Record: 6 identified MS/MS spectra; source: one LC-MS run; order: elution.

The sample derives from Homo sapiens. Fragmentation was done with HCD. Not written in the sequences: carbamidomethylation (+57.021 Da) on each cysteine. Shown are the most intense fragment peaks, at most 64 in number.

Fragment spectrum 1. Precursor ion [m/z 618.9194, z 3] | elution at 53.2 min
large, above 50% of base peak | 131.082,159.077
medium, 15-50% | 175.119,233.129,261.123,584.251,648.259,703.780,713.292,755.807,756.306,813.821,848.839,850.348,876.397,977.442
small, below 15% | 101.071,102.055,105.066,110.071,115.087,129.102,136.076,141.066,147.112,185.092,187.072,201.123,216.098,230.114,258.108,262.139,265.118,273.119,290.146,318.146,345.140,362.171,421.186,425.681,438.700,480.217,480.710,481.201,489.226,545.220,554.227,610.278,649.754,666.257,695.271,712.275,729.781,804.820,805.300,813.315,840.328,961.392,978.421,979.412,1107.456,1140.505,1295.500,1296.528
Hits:
#1 SAADSQGMEQHEYMDR | 99%
Modified residues: none; Monoisotopic mass: 1853.7309 Da; Matched intensity: 67%; Bonds covered: 12 of 15; Observed mass: 1853.736 Da
Annotation: imm(Q) at 101.071, imm(E) at 102.055, imm(H) at 110.071, a2 at 131.082, imm(Y) at 136.076, b2-H2O at 141.066, b2 at 159.077, y1 at 175.119, AD internal at 187.072, SQ internal at 216.098, b3 at 230.114, EQ internal at 258.108, y2-NH3 at 273.119, y2 at 290.146, b4 at 345.140, y3 at 421.186, y6^2 at 425.681, y7-H2O^2 at 480.710, y7-NH3^2 at 481.201, y8-H2O^2 at 545.220, y8^2 at 554.227, y4 at 584.251, y10^2 at 648.259, y11-NH3^2 at 703.780, y5 at 713.292, y12^2 at 755.807, y12^2 M+1 at 756.306, y13^2 at 813.315, y13^2 M+1 at 813.821, y14-NH3^2 at 840.328, y14^2 at 848.839, y6 at 850.348, y7-NH3 at 961.392, y7 at 978.421, y8 at 1107.456

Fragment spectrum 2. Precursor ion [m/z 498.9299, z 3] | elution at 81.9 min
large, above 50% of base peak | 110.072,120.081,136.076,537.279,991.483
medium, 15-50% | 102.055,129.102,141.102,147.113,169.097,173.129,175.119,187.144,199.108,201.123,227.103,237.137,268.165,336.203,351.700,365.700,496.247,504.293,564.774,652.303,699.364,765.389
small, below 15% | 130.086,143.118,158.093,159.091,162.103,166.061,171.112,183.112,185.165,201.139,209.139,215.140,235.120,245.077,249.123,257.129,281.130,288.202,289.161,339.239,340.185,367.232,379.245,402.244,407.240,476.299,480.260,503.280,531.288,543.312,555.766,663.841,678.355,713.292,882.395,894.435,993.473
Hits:
#1 PAVVHPELN(+0.98)GAAYR | 99%
Modified residues: deamidation on N9; Monoisotopic mass: 1493.7627 Da; Matched intensity: 67%; Bonds covered: 11 of 13; Observed mass: 1493.768 Da
Annotation: imm(E) at 102.055, imm(H) at 110.072, imm(Y) at 136.076, a2 at 141.102, AV-CO internal at 143.118, y1-NH3 at 158.093, b2 at 169.097, AV internal at 171.112, y1 at 175.119, PE-CO internal at 199.108, PE internal at 227.103, HP internal at 235.120, b3 at 268.165, VVH internal at 336.203, a4 at 339.239, PEL internal at 340.185, b7^2 at 365.700, b4 at 367.232, AVVH internal at 407.240, a5 at 476.299, y4 at 480.260, y9^2 at 496.247, b5 at 504.293, y5 at 537.279, y10-H2O^2 at 555.766, y10^2 at 564.774, y6 at 652.303, y12^2 at 663.841, y13^2 at 699.364, y7 at 765.389, y8 at 894.435, y9 at 991.483

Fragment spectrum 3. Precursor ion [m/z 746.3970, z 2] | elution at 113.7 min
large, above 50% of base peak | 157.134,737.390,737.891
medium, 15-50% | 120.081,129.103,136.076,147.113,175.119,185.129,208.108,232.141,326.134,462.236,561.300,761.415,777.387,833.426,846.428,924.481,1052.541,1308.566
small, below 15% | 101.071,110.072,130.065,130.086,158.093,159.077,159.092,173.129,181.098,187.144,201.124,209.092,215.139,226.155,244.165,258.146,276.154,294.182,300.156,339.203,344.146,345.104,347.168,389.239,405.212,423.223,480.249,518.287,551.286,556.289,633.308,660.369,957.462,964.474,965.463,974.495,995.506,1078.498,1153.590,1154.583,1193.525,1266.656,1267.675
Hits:
#1 QPLTGAYTVTLDGR | 99%
Modified residues: none; Monoisotopic mass: 1490.7729 Da; Matched intensity: 48%; Bonds covered: 9 of 13; Observed mass: 1490.779 Da
Annotation: a1 at 101.071, imm(Y) at 136.076, y1-NH3 at 158.093, TG internal at 159.077, TV-CO internal at 173.129, y1 at 175.119, LT-CO internal at 187.144, TV internal at 201.124, b2-H2O at 208.108, b2-NH3 at 209.092, LT internal at 215.139, y2 at 232.141, b3 at 339.203, y3 at 347.168, b4-NH3 at 423.223, b5-NH3 at 480.249, b6-NH3 at 551.286, y5 at 561.300, y6 at 660.369, precursor-H2O^2 at 737.390, precursor-H2O^2 M+1 at 737.891, y7 at 761.415, y8 at 924.481, y10 at 1052.541, y11 at 1153.590, y11 M+1 at 1154.583

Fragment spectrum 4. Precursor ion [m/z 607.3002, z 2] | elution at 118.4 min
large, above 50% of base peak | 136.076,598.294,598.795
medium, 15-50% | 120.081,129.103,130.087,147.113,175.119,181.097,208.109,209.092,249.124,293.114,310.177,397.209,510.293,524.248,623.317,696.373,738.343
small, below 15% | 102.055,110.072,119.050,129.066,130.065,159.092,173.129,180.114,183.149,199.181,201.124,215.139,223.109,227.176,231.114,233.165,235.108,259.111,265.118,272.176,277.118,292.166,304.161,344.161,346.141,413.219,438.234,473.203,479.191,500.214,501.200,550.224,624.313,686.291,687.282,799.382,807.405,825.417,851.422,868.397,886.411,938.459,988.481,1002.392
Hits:
#1 QPYEWLSYK | 99%
Modified residues: none; Monoisotopic mass: 1212.5815 Da; Matched intensity: 65%; Bonds covered: 7 of 8; Observed mass: 1212.586 Da
Annotation: imm(E) at 102.055, y1-H2O at 129.103, y1-NH3 at 130.087, imm(Y) at 136.076, y1 at 147.113, imm(W) at 159.092, LS-CO internal at 173.129, LS internal at 201.124, b2-H2O at 208.109, b2-NH3 at 209.092, YE-CO internal at 265.118, y2-H2O at 292.166, YE internal at 293.114, y2 at 310.177, y3 at 397.209, YEW internal at 479.191, b4-H2O at 500.214, b4-NH3 at 501.200, y4 at 510.293, precursor-H2O^2 at 598.294, precursor-H2O^2 M+1 at 598.795, b5-H2O at 686.291, b5-NH3 at 687.282, y5 at 696.373, b6-H2O at 799.382, y6-H2O at 807.405, y6 at 825.417, b7-H2O at 886.411, y7 at 988.481

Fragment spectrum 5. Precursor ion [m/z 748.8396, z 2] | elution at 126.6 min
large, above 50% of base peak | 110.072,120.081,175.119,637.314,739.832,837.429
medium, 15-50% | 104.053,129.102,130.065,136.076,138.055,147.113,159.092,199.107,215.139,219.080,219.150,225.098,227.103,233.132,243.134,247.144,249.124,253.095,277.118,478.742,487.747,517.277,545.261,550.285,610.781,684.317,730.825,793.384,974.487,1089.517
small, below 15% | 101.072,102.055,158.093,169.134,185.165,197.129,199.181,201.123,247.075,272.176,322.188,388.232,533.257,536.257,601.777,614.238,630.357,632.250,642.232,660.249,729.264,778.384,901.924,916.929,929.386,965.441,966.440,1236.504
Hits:
#1 EFMDHSISPFMR | 99%
Modified residues: none; Monoisotopic mass: 1495.6588 Da; Matched intensity: 63%; Bonds covered: 8 of 11; Observed mass: 1495.665 Da
Annotation: a1 at 102.055, imm(M) at 104.053, imm(H) at 110.072, imm(F) at 120.081, y1-NH3 at 158.093, y1 at 175.119, SI internal at 201.123, MD-CO internal at 219.080, HS internal at 225.098, MD internal at 247.075, a2 at 249.124, DH internal at 253.095, b2 at 277.118, y8-H2O^2 at 478.742, y8^2 at 487.747, y4-NH3 at 533.257, y9-H2O^2 at 536.257, y9^2 at 545.261, y4 at 550.285, y10-H2O^2 at 601.777, y10^2 at 610.781, a5 at 632.250, y5 at 637.314, b5-H2O at 642.232, b5 at 660.249, y11^2 at 684.317, b6-H2O at 729.264, precursor-H2O^2 at 739.832, y7 at 837.429, b8-H2O at 929.386, y8 at 974.487, y9 at 1089.517

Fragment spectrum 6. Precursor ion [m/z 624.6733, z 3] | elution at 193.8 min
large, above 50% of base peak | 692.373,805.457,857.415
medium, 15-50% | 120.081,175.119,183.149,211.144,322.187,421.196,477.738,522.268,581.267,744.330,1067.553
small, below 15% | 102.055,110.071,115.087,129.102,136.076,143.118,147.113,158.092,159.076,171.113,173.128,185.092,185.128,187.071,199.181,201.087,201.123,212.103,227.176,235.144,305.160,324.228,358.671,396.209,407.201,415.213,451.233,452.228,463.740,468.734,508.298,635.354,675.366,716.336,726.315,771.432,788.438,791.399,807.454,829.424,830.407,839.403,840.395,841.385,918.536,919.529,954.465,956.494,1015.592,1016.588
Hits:
#1 SLNHEYLPILGLAEFR | 99%
Modified residues: none; Monoisotopic mass: 1870.9941 Da; Matched intensity: 84%; Bonds covered: 13 of 15; Observed mass: 1870.998 Da
Annotation: imm(E) at 102.055, imm(H) at 110.071, imm(F) at 120.081, imm(Y) at 136.076, LG-CO internal at 143.118, y1-NH3 at 158.092, LG internal at 171.113, a2 at 173.128, y1 at 175.119, LP-CO internal at 183.149, LA internal at 185.128, IL-CO internal at 199.181, AE internal at 201.087, b2 at 201.123, LP internal at 211.144, IL internal at 227.176, y2-NH3 at 305.160, y2 at 322.187, LPI internal at 324.228, y3 at 451.233, b4 at 452.228, b8-H2O^2 at 468.734, b8^2 at 477.738, y9^2 at 508.298, y4 at 522.268, b5 at 581.267, y5 at 635.354, y6 at 692.373, a6 at 716.336, b6-H2O at 726.315, b6 at 744.330, y7-NH3 at 788.438, y7 at 805.457, a7 at 829.424, b7-H2O at 839.403, b7-NH3 at 840.395, b7 at 857.415, y8 at 918.536, b8 at 954.465, y9 at 1015.592, y9 M+1 at 1016.588, b9 at 1067.553